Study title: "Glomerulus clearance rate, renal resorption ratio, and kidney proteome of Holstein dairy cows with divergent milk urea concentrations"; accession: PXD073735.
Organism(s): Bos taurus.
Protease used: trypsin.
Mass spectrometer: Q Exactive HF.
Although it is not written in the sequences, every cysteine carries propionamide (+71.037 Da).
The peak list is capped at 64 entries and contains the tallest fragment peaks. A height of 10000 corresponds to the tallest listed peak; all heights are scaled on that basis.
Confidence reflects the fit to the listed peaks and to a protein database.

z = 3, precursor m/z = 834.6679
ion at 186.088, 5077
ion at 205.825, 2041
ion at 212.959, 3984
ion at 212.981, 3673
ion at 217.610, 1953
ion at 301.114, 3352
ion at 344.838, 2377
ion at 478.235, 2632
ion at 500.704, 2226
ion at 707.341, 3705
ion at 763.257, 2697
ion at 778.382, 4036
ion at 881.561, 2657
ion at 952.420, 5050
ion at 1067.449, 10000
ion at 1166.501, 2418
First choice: NADMSEDMQQDAVDCATQAMEK - 0.90
Chemical formula: C96H156N28O42S4 | Calculated mass: 2500.9815 Da | Matched intensity: 67% | Backbone bonds with an ion: 9 of 21 | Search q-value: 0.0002 | Protein: Dynein light chain 2, cytoplasmic (DYNLL2, Q3MHR3) | Species: Bos taurus | Observed mass: 2500.982 Da
Interpreted peaks: 1067.449: y9, 186.088: b2, 952.420: y8, 778.382: y7, 707.341: y6, 301.114: b3, 763.257: b7, 478.235: y4, 1166.501: y10